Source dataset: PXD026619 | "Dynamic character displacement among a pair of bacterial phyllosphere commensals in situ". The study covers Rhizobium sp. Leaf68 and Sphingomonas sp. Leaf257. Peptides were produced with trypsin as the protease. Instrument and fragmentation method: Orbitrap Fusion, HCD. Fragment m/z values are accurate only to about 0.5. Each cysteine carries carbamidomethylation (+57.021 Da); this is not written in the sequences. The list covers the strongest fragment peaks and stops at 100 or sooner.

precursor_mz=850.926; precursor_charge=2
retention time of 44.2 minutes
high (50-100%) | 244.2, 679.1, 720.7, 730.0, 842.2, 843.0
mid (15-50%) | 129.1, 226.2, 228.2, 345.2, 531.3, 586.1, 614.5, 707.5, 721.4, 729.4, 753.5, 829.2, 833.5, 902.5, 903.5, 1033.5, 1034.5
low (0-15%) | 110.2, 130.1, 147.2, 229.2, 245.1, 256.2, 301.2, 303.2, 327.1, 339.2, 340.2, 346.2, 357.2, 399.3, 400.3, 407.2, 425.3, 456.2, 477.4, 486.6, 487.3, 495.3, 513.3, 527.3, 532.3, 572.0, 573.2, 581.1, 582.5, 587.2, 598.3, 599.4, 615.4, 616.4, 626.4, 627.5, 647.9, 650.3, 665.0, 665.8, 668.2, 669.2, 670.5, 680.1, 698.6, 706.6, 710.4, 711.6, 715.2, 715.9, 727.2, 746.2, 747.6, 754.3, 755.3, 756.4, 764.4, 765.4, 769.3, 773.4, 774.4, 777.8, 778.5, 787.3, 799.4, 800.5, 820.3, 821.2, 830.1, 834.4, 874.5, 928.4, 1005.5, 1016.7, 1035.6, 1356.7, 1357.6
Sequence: RLEQVFEMHGETPK
Match probability: 99%
Theoretical neutral mass: 1699.8352 Da
Matched intensity: 50%
Backbone bonds with an ion: 11 of 13
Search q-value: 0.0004
Marked peaks:
imm H: 110.2
a1: 129.1
y1: 147.2
y2-H2O: 226.2
y2: 244.2
y3: 345.2
b3: 399.3
y5-H2O: 513.3
b4: 527.3
y5: 531.3
y5 M+1: 532.3
b9++: 586.1
a5: 598.3
b10++: 614.5
b5: 626.4
y6-H2O: 650.3
b11++: 679.1
y12-H2O++: 707.5
b12++: 729.4
b6-NH3: 756.4
b6: 773.4
b6 M+1: 774.4
y7: 799.4
y7 M+1: 800.5
precursor-H2O++: 842.2
a7: 874.5
b7: 902.5
b7 M+1: 903.5
y8: 928.4
a8: 1005.5
b8: 1033.5
b8 M+1: 1034.5
b11: 1356.7
b11 M+1: 1357.6